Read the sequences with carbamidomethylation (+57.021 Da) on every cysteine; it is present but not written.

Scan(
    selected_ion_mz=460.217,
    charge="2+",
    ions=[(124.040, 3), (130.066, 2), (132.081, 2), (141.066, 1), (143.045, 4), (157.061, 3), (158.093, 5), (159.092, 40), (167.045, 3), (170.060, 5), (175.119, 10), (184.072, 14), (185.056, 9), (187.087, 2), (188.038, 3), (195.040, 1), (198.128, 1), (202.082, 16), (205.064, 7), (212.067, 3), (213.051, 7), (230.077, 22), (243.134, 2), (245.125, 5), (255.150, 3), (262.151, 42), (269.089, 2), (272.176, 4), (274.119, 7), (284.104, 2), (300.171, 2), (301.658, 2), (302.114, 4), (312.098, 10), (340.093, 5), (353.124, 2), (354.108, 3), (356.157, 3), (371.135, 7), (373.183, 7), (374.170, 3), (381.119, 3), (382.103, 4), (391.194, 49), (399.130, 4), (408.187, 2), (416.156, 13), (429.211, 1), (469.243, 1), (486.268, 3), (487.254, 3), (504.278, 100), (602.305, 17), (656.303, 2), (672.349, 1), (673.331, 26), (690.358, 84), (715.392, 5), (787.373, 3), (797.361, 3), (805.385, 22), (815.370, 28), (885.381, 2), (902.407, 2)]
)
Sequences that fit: {"NDWLESR": 0.99}
PTMs: none
Molecular formula: C39H58N12O14
Theoretical neutral mass: 918.4195 Da
Cleavages seen: 6 of 6
Residues whose order the peaks leave open: none
Ions assigned:
ion	m/z
y1-NH3	158.093
immonium W	159.092
y1	175.119
a2	202.082
b2-H2O	212.067
b2-NH3	213.051
b2	230.077
int LE	243.134
y2-NH3	245.125
y2	262.151
int WL-CO	272.176
int DW-CO	274.119
int WL	300.171
int DW	302.114
y3-H2O	373.183
y3-NH3	374.170
y3	391.194
b3-NH3	399.130
b3	416.156
int WLE	429.211
y4-H2O	486.268
y4-NH3	487.254
y4	504.278
y5-H2O	672.349
y5-NH3	673.331
y5	690.358
y6-H2O	787.373
y6	805.385

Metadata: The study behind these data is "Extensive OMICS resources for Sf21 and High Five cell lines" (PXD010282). Species listed for the study: Spodoptera frugiperda and Trichoplusia ni. Sample conditions: strain: High Five; material: cells; extract: tryptic peptides, high pH reversed-phase prefractionated; method: MaxQuant Andromeda peak list, HCD FTMS. Proteolytic enzyme: trypsin. Where isotope peaks gave a fragment's charge, it was converted to its singly charged m/z.